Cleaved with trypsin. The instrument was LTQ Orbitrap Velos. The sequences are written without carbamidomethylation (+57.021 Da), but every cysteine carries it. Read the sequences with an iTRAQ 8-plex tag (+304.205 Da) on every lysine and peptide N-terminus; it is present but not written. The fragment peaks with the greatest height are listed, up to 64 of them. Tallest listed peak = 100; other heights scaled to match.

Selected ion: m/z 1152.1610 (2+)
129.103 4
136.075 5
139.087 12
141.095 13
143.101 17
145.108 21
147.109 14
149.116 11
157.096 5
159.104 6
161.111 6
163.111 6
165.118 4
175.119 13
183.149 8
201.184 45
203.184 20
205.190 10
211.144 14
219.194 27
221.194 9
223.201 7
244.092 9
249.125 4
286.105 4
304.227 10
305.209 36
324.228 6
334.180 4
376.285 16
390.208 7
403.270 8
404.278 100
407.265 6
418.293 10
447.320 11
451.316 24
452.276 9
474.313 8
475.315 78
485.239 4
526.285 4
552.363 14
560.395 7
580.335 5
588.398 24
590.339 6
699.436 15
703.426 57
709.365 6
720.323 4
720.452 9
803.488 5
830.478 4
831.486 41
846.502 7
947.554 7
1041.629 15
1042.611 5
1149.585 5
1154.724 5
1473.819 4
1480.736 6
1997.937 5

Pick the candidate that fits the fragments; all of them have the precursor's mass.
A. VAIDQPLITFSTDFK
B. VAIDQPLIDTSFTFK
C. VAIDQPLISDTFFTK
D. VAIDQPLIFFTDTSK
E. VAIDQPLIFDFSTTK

Option C, VAIDQPLISDTFFTK.

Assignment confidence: 99%
Fragment ions: b1 = 404.278, b2 = 475.315, b4 = 703.426, b5 = 831.486, tag ion = 305.209, b3 = 588.398, y1 = 451.316, a1 = 376.285, b7 = 1041.629, y3 = 699.436, PL internal = 211.144, y2 = 552.363, a2 = 447.320, DQ internal = 244.092, PL-28 internal = 183.149, y5 = 947.554, y4 = 846.502, PLI internal = 324.228, b8 = 1154.724, a5 = 803.488, PLISD internal = 526.285, TF internal = 249.125